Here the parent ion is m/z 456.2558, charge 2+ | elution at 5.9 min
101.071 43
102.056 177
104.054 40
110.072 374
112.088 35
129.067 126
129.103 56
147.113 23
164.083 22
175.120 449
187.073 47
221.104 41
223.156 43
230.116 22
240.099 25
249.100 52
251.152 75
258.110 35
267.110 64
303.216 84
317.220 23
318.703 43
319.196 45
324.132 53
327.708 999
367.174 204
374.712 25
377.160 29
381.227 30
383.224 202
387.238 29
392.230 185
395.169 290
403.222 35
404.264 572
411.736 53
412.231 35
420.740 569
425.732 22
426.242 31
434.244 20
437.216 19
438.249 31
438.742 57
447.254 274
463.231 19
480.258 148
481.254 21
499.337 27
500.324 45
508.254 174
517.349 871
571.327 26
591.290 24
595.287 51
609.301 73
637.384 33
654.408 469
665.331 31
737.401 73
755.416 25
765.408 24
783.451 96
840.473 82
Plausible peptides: {"AGEHLTKR": "90%"}
Modified residues: none
Chemical formula: C38H66N14O12
Explained intensity: 92%
Bonds covered: 7 of 7
Protein match: Molybdopterin molybdenumtransferase (DEACI_2566, A0A8S0Y3B0)
Protein positions: 307-314
Organism: Acididesulfobacillus acetoxydans
Specificity: one end was not made by the enzyme
What each peak is: 101.071 (a2) | 102.056 (imm E) | 110.072 (imm H) | 112.088 (imm R-NH3) | 129.067 (b2) | 175.120 (y1) | 187.073 (internal GE) | 223.156 (internal HL-CO) | 230.116 (a3) | 240.099 (b3-H2O) | 249.100 (internal EH-H2O) | 251.152 (internal HL) | 258.110 (b3) | 267.110 (internal EH) | 303.216 (y2) | 318.703 (y5-H2O 2+) | 319.196 (y5-NH3 2+) | 324.132 (internal GEH) | 327.708 (y5 2+) | 367.174 (a4) | 377.160 (b4-H2O) | 383.224 (y6-H2O 2+) | 387.238 (y3-NH3) | 392.230 (y6 2+) | 395.169 (b4) | 404.264 (y3) | 411.736 (y7-H2O 2+) | 412.231 (y7-NH3 2+) | 420.740 (y7 2+) | 437.216 (internal GEHL) | 447.254 (precursor-H2O 2+) | 480.258 (a5) | 499.337 (y4-H2O) | 500.324 (y4-NH3) | 508.254 (b5) | 517.349 (y4) | 591.290 (b6-H2O) | 609.301 (b6) | 637.384 (y5-NH3) | 654.408 (y5) | 737.401 (b7) | 783.451 (y6) | 840.473 (y7)

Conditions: Sample species: Acididesulfobacillus acetoxydans. Sample conditions: strain: DSM 29876; material: cells; medium: anoxic basal medium with glycerol and yeast extract; time: mid-exponential phase; treatment: nitrate as electron acceptor (20 mM nitrate). The digestion used trypsin. Acquisition details: instrument Orbitrap Exploris 480, fragmentation HCD.